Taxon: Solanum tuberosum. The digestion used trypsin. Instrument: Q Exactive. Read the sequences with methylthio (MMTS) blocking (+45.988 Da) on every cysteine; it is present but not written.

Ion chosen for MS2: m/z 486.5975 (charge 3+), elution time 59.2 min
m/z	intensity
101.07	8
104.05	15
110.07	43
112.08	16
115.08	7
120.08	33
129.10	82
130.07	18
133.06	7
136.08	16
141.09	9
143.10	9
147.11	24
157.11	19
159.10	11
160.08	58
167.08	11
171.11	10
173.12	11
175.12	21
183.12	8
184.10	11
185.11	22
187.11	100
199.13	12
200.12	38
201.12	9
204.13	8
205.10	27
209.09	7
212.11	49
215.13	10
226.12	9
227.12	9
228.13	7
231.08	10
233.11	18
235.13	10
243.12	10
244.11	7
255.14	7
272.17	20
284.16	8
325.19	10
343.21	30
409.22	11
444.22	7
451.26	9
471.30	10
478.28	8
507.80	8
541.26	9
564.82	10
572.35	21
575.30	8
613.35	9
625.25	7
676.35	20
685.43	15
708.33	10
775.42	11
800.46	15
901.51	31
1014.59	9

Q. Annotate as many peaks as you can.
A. y1 +R (175.12); y3 +PA (343.21); y5 +TK (572.35); y6 +I (685.43); y7 +D (800.46); y8 +T (901.51); y8++ (451.26); y9 +I (1014.59); y9++ (507.80); y10++ +N (564.82); y11++ +P (613.35); a2 (205.10); internal PNI (325.19); internal PNITD (541.26); imm M (104.05)

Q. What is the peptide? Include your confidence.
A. MTPNITDITKPAR
P(correct): 98%

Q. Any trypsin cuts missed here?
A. None were missed.

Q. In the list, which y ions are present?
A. y1, y3, y5, y6, y7, y8, y9, y10 and y11.